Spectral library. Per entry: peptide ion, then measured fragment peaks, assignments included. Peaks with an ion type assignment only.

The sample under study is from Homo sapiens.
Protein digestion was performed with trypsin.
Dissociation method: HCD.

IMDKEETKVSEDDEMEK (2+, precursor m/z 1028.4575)
129.102[44.5%] y1-H2O
130.087[5.3%] y1-NH3
147.112[9.8%] y1
217.137[32.0%] a2
244.129[34.2%] int DK
258.145[17.0%] y2-H2O
276.155[10.6%] y2
360.157[8.3%] b3
407.196[45.1%] y3
488.254[9.4%] b4
518.231[13.1%] y4-H2O
536.236[53.2%] y4
599.286[12.0%] b5-H2O
617.301[37.8%] b5
651.265[45.3%] y5
746.333[55.5%] b6
760.851[9.3%] b13²⁺
766.292[14.6%] y6
847.382[18.2%] b7
848.876[98.4%] y14²⁺
906.397[45.7%] y15²⁺
955.410[38.0%] b16²⁺
971.914[17.1%] y16²⁺
975.482[35.5%] b8
982.363[100.0%] y8
1019.456[74.8%] precursor-H2O²⁺
1056.542[41.2%] b9-H2O
1074.547[48.4%] b9
1081.439[90.4%] y9
1209.533[37.9%] y10
1310.576[62.7%] y11
1405.649[12.6%] b12
1422.574[12.0%] y12-NH3
1439.623[43.7%] y12
1520.682[40.0%] b13
1568.658[62.6%] y13
1649.714[15.7%] b14
Chance of being right: 99%

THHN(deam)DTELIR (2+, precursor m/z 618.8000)
175.119[24.7%] y1
239.113[66.9%] b2
288.203[12.5%] y2
358.163[10.8%] b3-H2O
376.171[8.8%] b3
401.286[8.7%] y3
499.748[51.5%] y8²⁺
568.279[16.4%] y9²⁺
609.790[6.5%] precursor-H2O²⁺
631.378[23.3%] y5
746.398[18.4%] y6
861.428[49.2%] y7
998.489[100.0%] y8
Chance of being right: 99%

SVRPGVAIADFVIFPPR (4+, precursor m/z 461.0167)
112.088[2.3%] immonium R-NH3
120.081[100.0%] immonium F
157.134[4.3%] int AI-CO
159.113[3.7%] a2
175.119[18.6%] y1
185.114[5.0%] y3²⁺
185.130[2.4%] int AI
217.134[3.1%] int FP-CO
233.165[4.6%] int IF-CO
235.107[3.7%] int DF-CO
245.129[3.4%] int FP
255.145[4.4%] y2-NH3
261.160[2.8%] int IF
263.103[2.5%] int DF
272.172[10.1%] y2
300.156[4.6%] int IAD
334.140[4.1%] int ADF
334.199[4.5%] b7²⁺
343.208[5.1%] b3
351.215[2.7%] y3-H2O
352.198[10.7%] y3-NH3
369.225[41.6%] y3
390.742[6.4%] b8²⁺
426.258[3.3%] b9²⁺
483.774[2.8%] b10²⁺
497.283[6.9%] b5
516.294[36.6%] y4
568.356[5.0%] a6
596.351[12.0%] b6
629.376[26.9%] y5
639.391[3.6%] a7
667.389[26.6%] b7
728.445[3.2%] y6
752.479[2.6%] a8
780.466[7.6%] b8
851.509[2.4%] b9
966.537[45.1%] b10
1113.607[10.5%] b11
Chance of being right: 99%

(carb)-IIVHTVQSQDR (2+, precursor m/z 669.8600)
129.102[100.0%] a1
157.097[54.5%] b1
175.119[82.7%] y1
270.181[75.9%] b2
476.732[39.1%] y8-H2O²⁺
485.739[50.1%] y8²⁺
526.269[23.6%] y9-H2O²⁺
535.277[19.4%] y9²⁺
633.294[27.4%] y5
660.849[16.6%] precursor-H2O²⁺
732.362[48.3%] y6
833.409[97.0%] y7
952.460[15.3%] y8-H2O
970.471[99.3%] y8
1069.535[40.0%] y9
Chance of being right: 99%

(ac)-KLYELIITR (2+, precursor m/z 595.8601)
136.076[2.7%] immonium Y
143.118[11.1%] a1
171.113[31.1%] b1
175.119[6.8%] y1
215.138[1.8%] int IT
227.175[1.8%] int LI
256.202[10.9%] a2
259.141[1.9%] y2-NH3
266.186[4.2%] b2-H2O
267.170[3.9%] b2-NH3
276.166[5.0%] y2
284.197[10.4%] b2
293.113[3.5%] int YE
372.226[2.3%] y3-NH3
389.249[8.3%] y3
406.199[2.8%] int LYE
429.253[2.4%] b3-H2O
447.258[6.9%] b3
502.334[12.0%] y4
586.858[7.1%] precursor-H2O²⁺
587.348[40.2%] precursor-NH3²⁺
615.418[20.7%] y5
689.387[2.7%] b5
744.461[34.7%] y6
907.524[100.0%] y7
1020.606[47.1%] y8
Chance of being right: 99%